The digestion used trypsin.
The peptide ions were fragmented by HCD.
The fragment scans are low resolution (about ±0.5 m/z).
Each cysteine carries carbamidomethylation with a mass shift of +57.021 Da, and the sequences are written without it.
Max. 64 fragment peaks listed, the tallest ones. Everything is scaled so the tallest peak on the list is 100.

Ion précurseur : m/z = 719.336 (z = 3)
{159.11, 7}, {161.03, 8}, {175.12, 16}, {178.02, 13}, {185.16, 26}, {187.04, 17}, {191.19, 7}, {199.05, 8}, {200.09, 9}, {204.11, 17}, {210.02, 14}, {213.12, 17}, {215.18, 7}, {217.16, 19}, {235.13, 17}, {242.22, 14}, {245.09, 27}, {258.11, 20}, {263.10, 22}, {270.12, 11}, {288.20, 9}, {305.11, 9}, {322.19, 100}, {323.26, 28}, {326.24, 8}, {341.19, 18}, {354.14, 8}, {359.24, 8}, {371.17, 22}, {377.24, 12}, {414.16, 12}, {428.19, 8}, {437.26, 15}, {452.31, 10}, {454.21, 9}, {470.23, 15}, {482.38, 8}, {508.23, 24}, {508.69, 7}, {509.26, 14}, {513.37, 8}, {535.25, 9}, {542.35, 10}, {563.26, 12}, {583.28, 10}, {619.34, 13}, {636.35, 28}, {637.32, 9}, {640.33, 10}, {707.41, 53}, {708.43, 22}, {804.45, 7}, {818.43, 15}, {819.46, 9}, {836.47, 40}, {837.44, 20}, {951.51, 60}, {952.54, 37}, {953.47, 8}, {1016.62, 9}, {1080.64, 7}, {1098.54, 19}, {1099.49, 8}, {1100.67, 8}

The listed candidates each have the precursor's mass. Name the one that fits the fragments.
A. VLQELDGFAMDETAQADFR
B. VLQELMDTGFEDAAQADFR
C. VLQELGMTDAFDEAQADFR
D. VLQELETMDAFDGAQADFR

Pick C, VLQELGMTDAFDEAQADFR. Compare the matched b and y ions: 11 for A, 11 for B, 15 for C and 12 for D.

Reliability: high, 99%
Fragment ions:
m/z 175.12: y(1)
m/z 185.16: a(2)
m/z 213.12: b(2)
m/z 322.19: y(2)
m/z 341.19: b(3)
m/z 354.14: y(6)++
m/z 437.26: y(3)
m/z 452.31: b(4)-H2O
m/z 470.23: b(4)
m/z 508.23: y(4)
m/z 583.28: b(5)
m/z 619.34: y(5)-NH3
m/z 636.35: y(5)
m/z 637.32: y(5) isotope
m/z 640.33: b(6)
m/z 707.41: y(6)
m/z 708.43: y(6) isotope
m/z 818.43: y(7)-H2O
m/z 819.46: y(7)-H2O isotope
m/z 836.47: y(7)
m/z 837.44: y(7) isotope
m/z 951.51: y(8)
m/z 952.54: y(8) isotope
m/z 1080.64: y(9)-H2O
m/z 1098.54: y(9)
m/z 1099.49: y(9) isotope